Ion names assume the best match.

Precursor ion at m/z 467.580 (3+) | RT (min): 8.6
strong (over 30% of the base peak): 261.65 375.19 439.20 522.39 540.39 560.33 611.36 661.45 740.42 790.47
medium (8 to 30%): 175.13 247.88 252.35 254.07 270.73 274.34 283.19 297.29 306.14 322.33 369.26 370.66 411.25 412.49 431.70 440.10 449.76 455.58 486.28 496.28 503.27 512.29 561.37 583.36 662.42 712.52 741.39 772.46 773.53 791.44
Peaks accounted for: y1 = 175.13 | y2 = 274.34 | y3 = 375.19 | y4 = 503.27 | y4++ = 252.35 | y5 = 560.33 | y6 = 661.45 | y7 = 790.47 | y8++ = 431.70 | b2 = 254.07 | b4 = 439.20 | b5 = 540.39 | b5++ = 270.73 | b6 = 611.36 | b6++ = 306.14 | b7 = 740.42 | b7++ = 370.66 | b9++ = 449.76 | y4-NH3 = 486.28 | b5-H2O = 522.39 | b6-H2O++ = 297.29 | a3 = 283.19 | a4 = 411.25 | a5 = 512.29 | b4 13C = 440.10 | y5 13C = 561.37 | y6 13C = 662.42 | b7 13C = 741.39 | y7 13C = 791.44
Putative peptide: RPGQTAETGQTVR, almost certain
Mods: none; Calculated mass: 1399.7168 Da; Intensity explained: 80%; Protein: UDP-N-acetylglucosamine 1-carboxyvinyltransferase (murA, A9W480); Location: 70-82; Residues whose order the peaks leave open: R1-P2, G3-Q4

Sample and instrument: The sample under study is from Methylorubrum extorquens PA1. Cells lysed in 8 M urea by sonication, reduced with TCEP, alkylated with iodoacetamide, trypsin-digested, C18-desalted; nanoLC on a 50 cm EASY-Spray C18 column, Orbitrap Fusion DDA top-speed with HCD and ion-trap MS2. Experimental condition: strain: PA1; material: bacterial cells. The proteins were cleaved with trypsin. Tandem mass spectra were obtained on Orbitrap Fusion by means of HCD fragmentation. The fragment scans are low resolution (about ±0.5 m/z).